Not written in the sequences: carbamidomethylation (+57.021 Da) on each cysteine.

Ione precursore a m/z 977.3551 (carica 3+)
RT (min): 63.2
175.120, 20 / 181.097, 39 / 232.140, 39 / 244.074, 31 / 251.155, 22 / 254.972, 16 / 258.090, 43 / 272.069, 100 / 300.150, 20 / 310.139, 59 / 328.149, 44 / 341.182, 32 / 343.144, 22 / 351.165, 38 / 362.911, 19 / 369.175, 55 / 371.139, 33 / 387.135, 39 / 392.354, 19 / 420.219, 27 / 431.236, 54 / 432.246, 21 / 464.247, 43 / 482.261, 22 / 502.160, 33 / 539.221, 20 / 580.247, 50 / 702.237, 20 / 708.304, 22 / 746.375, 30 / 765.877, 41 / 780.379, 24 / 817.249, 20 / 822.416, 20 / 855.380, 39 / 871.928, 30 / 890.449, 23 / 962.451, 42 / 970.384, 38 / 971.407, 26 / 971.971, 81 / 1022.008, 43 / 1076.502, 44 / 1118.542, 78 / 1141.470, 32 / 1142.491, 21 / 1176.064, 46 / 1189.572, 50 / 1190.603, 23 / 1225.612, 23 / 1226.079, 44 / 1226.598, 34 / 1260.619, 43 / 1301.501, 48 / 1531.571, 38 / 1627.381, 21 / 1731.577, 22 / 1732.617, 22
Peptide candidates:
1. [Gln->pyro-Glu]-QCVPTEPCEDAEDDCGNDFQCSTGR, probability 0.90
Elemental formula: C113H168N34O50S4
Error: -3.3 ppm
Share of listed intensity explained: 34%
Backbone bonds with an ion: 11 of 24
Protein: Complement component C9 (C9, P02748)
Measured neutral mass: 2929.043 Da
Residues the ladder does not order: Q1-C2, P4-E12, G16-D18, S22-T23
Annotated peaks: 175.120 y1; 232.140 y2; 420.219 y4; 580.247 y5; 708.304 y6; 855.380 y7; 1141.470 y10; 1301.501 y11; 1531.571 y13; 272.069 b2; 371.139 b3; 244.074 a2; 343.144 a3; 310.139 internal PTE-H2O; 328.149 internal PTE; 387.135 internal EPC; 502.160 internal PCED; 702.237 internal PCEDAE

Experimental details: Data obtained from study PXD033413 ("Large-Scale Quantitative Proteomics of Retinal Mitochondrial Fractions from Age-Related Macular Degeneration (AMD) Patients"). The origin of the sample is Homo sapiens. Sample conditions: material: retinal pigment epithelium, organelle-enriched fraction; clinical group: early AMD (Minnesota Grading System stage 2). enzyme=trypsin. Data were collected on Orbitrap Fusion Lumos.